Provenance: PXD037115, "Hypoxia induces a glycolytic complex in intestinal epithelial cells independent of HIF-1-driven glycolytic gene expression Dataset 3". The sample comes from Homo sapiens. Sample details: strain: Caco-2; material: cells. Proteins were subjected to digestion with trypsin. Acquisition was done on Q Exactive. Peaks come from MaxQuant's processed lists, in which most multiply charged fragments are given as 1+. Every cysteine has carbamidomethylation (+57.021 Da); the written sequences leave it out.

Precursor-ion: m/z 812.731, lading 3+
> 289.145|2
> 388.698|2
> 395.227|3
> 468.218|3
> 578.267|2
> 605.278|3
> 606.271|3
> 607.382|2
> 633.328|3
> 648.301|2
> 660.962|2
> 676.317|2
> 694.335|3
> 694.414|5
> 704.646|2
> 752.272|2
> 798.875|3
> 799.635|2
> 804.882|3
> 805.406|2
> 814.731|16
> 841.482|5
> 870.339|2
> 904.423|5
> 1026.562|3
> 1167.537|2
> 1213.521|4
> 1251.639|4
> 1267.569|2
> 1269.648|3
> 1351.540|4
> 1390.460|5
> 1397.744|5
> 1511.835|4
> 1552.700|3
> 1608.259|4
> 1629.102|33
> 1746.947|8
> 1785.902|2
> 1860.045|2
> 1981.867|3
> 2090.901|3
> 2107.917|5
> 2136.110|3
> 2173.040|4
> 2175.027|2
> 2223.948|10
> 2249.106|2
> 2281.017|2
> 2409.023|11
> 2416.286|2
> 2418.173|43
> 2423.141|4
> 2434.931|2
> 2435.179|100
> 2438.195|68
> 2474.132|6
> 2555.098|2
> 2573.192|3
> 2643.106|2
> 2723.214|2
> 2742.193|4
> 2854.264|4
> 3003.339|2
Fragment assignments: 395.227 [y3] | 607.382 [y5] | 694.414 [y6] | 841.482 [y7] | 1026.562 [y9] | 1269.648 [y11] | 1397.744 [y12] | 1746.947 [y15] | 1860.045 [y16] | 1167.537 [b10] | 648.301 [b11++] | 1251.639 [y11-H2O]
Best match: EGDCDIHVLKQDGQFSVLFTK
Reliability: good, 90%
Chemical formula: C107H166N28O35S
Calculated mass: 2435.1791 Da
Share of listed intensity explained: 9%